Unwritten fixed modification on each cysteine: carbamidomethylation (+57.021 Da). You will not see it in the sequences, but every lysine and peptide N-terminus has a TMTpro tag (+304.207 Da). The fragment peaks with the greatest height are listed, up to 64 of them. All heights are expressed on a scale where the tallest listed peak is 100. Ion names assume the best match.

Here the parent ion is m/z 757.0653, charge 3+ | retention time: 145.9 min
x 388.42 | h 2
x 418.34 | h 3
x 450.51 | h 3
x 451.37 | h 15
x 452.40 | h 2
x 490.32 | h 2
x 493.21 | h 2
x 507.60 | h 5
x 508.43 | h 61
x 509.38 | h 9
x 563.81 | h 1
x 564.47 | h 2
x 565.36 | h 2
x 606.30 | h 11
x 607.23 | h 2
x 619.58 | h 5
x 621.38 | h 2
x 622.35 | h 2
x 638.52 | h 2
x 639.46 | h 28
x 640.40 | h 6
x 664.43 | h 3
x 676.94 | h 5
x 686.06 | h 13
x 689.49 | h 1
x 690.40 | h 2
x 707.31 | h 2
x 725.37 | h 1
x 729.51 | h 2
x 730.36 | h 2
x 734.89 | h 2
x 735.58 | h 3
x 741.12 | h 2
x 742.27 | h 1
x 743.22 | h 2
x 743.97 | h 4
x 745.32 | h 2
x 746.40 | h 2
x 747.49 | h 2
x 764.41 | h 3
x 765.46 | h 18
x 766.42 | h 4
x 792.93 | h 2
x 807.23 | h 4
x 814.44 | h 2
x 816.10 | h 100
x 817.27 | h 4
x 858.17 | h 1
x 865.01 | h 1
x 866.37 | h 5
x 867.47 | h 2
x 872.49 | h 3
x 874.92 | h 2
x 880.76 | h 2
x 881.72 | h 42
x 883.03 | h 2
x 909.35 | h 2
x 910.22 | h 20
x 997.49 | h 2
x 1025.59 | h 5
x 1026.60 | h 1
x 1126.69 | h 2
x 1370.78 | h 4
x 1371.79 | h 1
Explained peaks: b1 (418.34), y5++ (450.51), y1 (451.37), y1 isotope (452.40), y2-H2O (490.32), y2 (508.43), y2 isotope (509.38), b8-H2O++ (619.58), y3 (639.46), y3 isotope (640.40), b3 (664.43), b9-H2O++ (676.94), b9++ (686.06), y4-NH3 (735.58), y10-H2O++ (743.97), b4 (765.46), b4 isotope (766.42), b11++ (816.10), b12-H2O++ (872.49), b12++ (881.72), b13++ (910.22), b6 (1025.59), b6 isotope (1026.60), b9 (1370.78), b9 isotope (1371.79)
Likeliest peptide: LDMTPYTEDFLMGK
Chance of being right: 0.99
Other possibilities: none
Modifications: only the fixed ones | Elemental formula: C90[13C]14H163N17[15N]4O30S2 | Precursor mass error: +3.2 ppm | Explained intensity: 80% | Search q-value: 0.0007 | Protein's organism: Homo sapiens | Observed mass: 2268.174 Da | Residues the ladder does not order: D2-M3, P5-Y6, T7-D9, F10-L11

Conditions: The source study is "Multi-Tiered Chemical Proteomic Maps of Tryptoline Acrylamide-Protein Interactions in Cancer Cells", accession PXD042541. The sample was taken from Homo sapiens. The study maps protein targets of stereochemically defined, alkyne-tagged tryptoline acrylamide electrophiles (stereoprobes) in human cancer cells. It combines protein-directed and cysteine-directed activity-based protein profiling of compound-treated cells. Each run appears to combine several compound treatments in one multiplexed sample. Sample conditions: strain: Ramos; material: cells. Peptides were generated by digestion with trypsin. Fragmentation used: CID. The fragment scans are low resolution (about ±0.5 m/z).